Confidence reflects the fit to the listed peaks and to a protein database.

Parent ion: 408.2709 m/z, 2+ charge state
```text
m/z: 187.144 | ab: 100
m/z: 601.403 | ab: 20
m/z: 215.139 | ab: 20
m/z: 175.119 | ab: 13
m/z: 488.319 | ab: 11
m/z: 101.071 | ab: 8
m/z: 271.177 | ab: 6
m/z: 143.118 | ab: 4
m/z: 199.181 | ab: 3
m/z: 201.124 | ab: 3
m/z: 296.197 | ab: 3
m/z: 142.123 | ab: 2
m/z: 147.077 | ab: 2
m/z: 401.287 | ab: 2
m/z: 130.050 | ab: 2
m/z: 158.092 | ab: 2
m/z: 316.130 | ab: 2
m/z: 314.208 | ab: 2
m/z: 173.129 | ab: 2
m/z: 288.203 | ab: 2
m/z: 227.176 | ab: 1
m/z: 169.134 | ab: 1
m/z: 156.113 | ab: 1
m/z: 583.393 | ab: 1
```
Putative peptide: TLLSILR
Conf.: firm
Theoretical neutral mass: 814.5276 Da
Precursor mass error: -0.5 ppm
Backbone bonds with an ion: 5 of 6
Measured neutral mass: 814.527 Da
Stretches of unproven order: T1-L2
What each peak is: 158.092 is y1-NH3, 173.129 is int LS-CO, 175.119 is y1, 187.144 is a2, 199.181 is int LL-CO, 201.124 is int LS, 215.139 is b2, 227.176 is int LL, 271.177 is y2-NH3, 288.203 is y2, 296.197 is int LLS-H2O, 314.208 is int LLS, 401.287 is y3, 488.319 is y4, 583.393 is y5-H2O, 601.403 is y5

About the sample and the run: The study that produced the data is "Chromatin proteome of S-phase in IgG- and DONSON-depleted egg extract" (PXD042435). Taxonomy: Xenopus laevis. Experimental condition: material: egg extract replicating chromatin; fraction: band 07. Protease for the digest: trypsin. Instrument = Orbitrap Fusion Lumos.